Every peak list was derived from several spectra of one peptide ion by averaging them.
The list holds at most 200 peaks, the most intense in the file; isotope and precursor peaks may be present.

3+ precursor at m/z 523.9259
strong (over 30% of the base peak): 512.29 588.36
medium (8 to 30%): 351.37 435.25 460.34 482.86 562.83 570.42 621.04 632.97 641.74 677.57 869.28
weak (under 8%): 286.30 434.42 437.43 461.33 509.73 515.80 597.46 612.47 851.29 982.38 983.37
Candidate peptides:
- DTLSS[Phospho]REIQTAIR, 0.50
- DTLS[Phospho]SREIQTAIR, 0.45
Too few site-determining ions to place the modification firmly.
Identified fragments (first sequence): 351.37: y6²⁺, 435.25: b7²⁺, 460.34: y4, 461.33: y4 M+1, 482.86: b8-H2O²⁺, 570.42: y5-H2O, 588.36: y5, 597.46: b10-H2O²⁺, 621.04: y10²⁺, 632.97: b11-H2O²⁺, 641.74: b11²⁺, 677.57: y11²⁺, 869.28: b7, 982.38: b8, 983.37: b8 M+1

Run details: The sample was prepared from Plasmodium falciparum. Method used for fragmentation: CID. Fragment masses are of low resolution, good to about 0.5 m/z.